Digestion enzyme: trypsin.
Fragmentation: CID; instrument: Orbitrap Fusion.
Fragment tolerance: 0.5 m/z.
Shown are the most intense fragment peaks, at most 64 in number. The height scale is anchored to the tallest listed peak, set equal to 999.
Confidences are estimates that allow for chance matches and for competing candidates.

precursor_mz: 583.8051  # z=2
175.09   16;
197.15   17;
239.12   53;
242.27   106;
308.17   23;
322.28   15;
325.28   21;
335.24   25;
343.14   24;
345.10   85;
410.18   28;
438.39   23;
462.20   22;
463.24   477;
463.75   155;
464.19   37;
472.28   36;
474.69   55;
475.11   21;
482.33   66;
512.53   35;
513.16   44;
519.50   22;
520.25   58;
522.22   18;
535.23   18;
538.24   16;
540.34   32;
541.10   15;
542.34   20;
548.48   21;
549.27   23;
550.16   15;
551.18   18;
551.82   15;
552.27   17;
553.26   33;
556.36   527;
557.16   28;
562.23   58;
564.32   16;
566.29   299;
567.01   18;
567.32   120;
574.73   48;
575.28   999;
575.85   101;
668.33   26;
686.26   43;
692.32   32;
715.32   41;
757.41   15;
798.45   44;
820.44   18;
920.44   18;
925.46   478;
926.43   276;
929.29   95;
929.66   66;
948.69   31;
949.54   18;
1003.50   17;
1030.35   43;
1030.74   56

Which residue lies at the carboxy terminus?
R, arginine.

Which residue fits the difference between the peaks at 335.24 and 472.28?
Taking the difference yields 137.04, in agreement with histidine (H), residue mass 137.06.

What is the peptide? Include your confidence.
LKPINEHC[Carbamidomethyl]R (prob. 0.99)

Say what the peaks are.
925.46 y7 | 463.24 y7 2+ | 566.29 b5 | 926.43 y7 13C | 242.27 b2 | 715.32 y5 | 472.28 y3 | 335.24 y2 | 549.27 b5-NH3 | 548.48 b5-H2O

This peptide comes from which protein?
Acyl-CoA dehydrogenase (AB1Y20_015224, A0AB34JW50), residues 487 to 495.

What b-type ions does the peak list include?
b2 and b5.